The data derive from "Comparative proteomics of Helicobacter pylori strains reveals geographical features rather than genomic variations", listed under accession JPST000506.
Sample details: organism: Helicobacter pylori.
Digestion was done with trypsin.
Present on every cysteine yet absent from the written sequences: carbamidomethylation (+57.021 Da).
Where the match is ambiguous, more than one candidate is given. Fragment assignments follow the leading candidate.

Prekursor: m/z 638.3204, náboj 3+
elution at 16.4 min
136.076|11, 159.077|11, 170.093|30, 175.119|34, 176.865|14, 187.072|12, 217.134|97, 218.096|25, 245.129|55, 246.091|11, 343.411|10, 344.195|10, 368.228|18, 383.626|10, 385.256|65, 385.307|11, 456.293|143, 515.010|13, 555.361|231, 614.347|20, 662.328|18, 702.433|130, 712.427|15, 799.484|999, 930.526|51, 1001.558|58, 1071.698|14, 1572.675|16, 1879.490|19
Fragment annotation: int GE-CO at 159.077, y1 at 175.119, int GE at 187.072, int PF-CO at 217.134, a2 at 218.096, int PF at 245.129, b2 at 246.091, int PFV at 344.195, y3-NH3 at 368.228, y3 at 385.256, y4 at 456.293, y5 at 555.361, y6 at 702.433, y7 at 799.484, y8 at 930.526, y9 at 1001.558
Best hit: NMGEFFSVAMPFVAPLR
Estimated confidence: 0.99
Molecular formula: C89H133N21O22S2 | Theoretical neutral mass: 1911.9375 Da | Share of listed intensity explained: 91% | Protein: Polyamine aminopropyltransferase (speE, A0AAE7P6F9) | Organism: Helicobacter pylori | Residues whose order the peaks leave open: N1-M2, G3-V8, P15-L16